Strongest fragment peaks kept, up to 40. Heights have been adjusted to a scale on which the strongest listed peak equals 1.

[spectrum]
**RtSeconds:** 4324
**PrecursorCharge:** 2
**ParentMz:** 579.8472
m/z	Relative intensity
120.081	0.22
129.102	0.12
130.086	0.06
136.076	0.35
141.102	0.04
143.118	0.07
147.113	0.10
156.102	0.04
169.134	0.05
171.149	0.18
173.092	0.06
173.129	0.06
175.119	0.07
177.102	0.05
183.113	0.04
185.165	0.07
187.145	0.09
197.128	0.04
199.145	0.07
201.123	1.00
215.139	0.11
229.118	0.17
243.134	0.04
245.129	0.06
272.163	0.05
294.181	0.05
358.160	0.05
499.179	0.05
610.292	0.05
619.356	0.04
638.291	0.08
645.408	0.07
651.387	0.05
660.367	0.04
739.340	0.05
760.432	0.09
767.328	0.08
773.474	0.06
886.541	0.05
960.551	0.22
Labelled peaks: 175.12 (y1 +R); 645.41 (y5); 760.43 (y6 +D); 960.55 (y8 +SI); 199.15 (b2 +VV); 171.15 (a2); 120.08 (imm(F))
Best match: VVSIDFLLPR
Assignment confidence: very likely
Other contenders: nothing close
Modified residues: none | Error: -0.9 ppm | Bonds covered: 4 of 9 | Order not shown by the fragments: S3-I4, F6-P9

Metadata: Recorded for this sample: organism: Metallosphaera javensis; material: whole cells; treatment: none (host monoculture). Peptides were generated by digestion with trypsin. MS instrument: Orbitrap Exploris 480 | fragmentation: HCD.